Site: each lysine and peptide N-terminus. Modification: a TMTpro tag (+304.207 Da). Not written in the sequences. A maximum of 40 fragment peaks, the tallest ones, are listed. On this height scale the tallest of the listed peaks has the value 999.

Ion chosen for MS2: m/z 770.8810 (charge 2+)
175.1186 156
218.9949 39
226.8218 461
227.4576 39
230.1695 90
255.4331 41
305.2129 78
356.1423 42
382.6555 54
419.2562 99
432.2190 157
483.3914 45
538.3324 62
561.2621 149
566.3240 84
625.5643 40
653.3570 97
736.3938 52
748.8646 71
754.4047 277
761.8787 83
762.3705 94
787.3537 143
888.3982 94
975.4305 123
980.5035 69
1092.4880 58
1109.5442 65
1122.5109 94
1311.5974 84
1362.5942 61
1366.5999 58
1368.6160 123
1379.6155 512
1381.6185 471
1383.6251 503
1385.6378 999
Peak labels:
* 754.40 = b4
* 432.22 = y3
* 175.12 = y1
* 561.26 = y4
* 787.35 = y6
* 975.43 = y8
* 419.26 = b1
* 653.36 = b3
* 762.37 = prec-NH3²⁺
* 888.40 = y7
* 1122.51 = y9
* 566.32 = b2
* 761.88 = prec-H2O²⁺
* 305.21 = cleaved tag
* 980.50 = b6
* 1109.54 = b7
* 538.33 = a2
* 736.39 = b4-H2O
* 356.14 = PEE internal
Peptide call: NFSTPEEQER
How sure: very strong
Chemical formula: C59[13C]7H102N16[15N]2O24
Error: -1.0 ppm
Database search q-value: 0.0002

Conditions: Protease for the digest: trypsin. Analysis was carried out on Orbitrap Fusion Lumos.